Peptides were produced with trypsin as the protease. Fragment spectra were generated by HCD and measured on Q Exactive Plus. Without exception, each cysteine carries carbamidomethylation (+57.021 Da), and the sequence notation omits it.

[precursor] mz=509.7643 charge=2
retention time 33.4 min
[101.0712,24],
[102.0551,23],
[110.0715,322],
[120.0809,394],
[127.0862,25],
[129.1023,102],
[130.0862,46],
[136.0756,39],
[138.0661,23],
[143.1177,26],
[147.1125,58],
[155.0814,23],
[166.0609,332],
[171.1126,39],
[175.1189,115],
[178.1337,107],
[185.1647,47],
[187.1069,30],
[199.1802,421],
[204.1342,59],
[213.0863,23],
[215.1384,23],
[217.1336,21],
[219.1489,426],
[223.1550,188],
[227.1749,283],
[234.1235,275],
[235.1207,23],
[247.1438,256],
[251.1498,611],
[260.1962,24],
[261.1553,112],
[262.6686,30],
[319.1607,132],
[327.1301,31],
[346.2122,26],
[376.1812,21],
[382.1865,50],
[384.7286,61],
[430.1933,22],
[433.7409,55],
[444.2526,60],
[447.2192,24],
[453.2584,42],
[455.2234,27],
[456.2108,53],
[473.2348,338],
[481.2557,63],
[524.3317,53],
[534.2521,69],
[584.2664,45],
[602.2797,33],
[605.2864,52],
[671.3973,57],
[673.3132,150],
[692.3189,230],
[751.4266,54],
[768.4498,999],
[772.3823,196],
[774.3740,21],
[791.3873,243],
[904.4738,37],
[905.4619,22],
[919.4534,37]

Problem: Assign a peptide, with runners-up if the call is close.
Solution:
  VFVAEPDNK (firm)

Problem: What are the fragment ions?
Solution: {"102.0551": "Imm-E", "120.0809": "Imm-F", "129.1023": "y1-H2O", "130.0862": "y1-NH3", "147.1125": "y1", "219.1489": "a2", "247.1438": "b2", "261.1553": "y2", "327.1301": "internal PDN", "346.2122": "b3", "376.1812": "y3", "455.2234": "y4-H2O", "456.2108": "y4-NH3", "473.2348": "y4", "584.2664": "y5-H2O", "602.2797": "y5", "673.3132": "y6", "772.3823": "y7", "919.4534": "y8"}

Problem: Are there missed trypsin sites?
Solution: No missed sites.

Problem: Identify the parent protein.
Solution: Dolichyl-diphosphooligosaccharide--protein glycosyltransferase subunit 2 (RPN2, P04844), residues 448 to 456.

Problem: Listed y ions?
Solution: y1, y2, y3, y4, y5, y6, y7 and y8.

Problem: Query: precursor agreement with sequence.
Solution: Calculated m/z 509.7638 implies an error of +0.9 ppm.